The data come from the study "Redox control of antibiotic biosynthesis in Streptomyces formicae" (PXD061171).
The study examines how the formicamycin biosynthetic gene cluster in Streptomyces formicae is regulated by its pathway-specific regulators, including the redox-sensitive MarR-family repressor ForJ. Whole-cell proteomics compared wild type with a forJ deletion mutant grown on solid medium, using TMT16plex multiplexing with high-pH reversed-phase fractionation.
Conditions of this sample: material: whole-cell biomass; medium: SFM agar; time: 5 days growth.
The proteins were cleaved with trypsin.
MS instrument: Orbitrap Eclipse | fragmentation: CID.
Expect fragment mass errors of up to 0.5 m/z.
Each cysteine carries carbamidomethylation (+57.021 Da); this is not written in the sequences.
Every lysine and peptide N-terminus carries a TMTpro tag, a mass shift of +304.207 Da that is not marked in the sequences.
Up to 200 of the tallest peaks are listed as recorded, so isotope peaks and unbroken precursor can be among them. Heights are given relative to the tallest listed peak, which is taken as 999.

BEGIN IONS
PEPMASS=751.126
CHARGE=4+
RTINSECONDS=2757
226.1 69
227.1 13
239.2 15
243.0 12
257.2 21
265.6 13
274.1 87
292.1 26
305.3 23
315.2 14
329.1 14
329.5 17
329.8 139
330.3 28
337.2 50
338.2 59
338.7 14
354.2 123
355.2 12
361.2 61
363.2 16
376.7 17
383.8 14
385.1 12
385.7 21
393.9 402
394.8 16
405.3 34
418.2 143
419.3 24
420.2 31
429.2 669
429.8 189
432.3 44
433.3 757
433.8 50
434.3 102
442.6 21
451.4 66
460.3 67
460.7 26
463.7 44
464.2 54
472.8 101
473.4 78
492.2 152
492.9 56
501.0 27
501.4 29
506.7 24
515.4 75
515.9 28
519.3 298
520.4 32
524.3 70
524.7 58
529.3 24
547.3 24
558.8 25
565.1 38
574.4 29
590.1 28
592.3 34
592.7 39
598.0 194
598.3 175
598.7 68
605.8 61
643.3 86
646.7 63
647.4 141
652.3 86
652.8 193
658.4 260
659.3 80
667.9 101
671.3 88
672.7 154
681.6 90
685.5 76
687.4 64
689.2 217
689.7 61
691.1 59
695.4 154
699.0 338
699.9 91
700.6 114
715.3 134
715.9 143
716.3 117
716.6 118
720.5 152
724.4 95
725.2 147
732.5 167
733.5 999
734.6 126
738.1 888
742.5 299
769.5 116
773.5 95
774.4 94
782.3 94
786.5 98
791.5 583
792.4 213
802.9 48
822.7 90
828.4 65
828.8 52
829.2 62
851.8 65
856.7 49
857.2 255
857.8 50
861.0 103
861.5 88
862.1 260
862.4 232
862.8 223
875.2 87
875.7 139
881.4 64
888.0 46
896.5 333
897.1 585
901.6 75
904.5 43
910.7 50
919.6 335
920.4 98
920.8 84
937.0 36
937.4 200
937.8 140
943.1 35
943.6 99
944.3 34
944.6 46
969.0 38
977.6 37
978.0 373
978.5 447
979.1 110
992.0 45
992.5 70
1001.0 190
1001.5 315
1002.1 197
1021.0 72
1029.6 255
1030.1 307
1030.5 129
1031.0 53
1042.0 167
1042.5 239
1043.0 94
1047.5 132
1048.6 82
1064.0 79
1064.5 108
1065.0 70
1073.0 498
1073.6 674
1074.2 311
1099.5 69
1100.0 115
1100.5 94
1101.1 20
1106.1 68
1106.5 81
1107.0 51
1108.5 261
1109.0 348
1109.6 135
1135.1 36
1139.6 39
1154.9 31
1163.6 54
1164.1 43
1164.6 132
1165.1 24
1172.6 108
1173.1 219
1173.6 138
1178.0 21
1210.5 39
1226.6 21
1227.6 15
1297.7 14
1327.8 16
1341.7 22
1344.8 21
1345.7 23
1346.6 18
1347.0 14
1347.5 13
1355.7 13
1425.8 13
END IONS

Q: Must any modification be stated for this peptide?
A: The answer is no.

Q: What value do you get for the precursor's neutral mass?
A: 3000.475 Da; that is (m/z − 1.00728) times 4.

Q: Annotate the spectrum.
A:
257.2	y2-NH3
274.1	y2
361.2	y3
393.9	b4++
405.3	a1
418.2	y4
419.3	y4 isotope
429.2	b5++
433.3	b1
519.3	y5
520.4	y5 isotope
647.4	y6
658.4	b3
659.3	b3 isotope
773.5	y8-H2O
786.5	b4
791.5	y8
792.4	y8 isotope
861.0	b13++
896.5	b14++
919.6	y9
920.4	y9 isotope
978.0	b15++
1001.0	y18++
1029.6	y19++ or y10-H2O
1042.0	b16++
1047.5	y10
1048.6	y10 isotope
1073.0	y20++
1106.1	b17++
1108.5	y21++
1172.6	y22++
1210.5	y11

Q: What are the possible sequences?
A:
* QPQQASGPYHPPQAYQQGSQTGSVR: 99%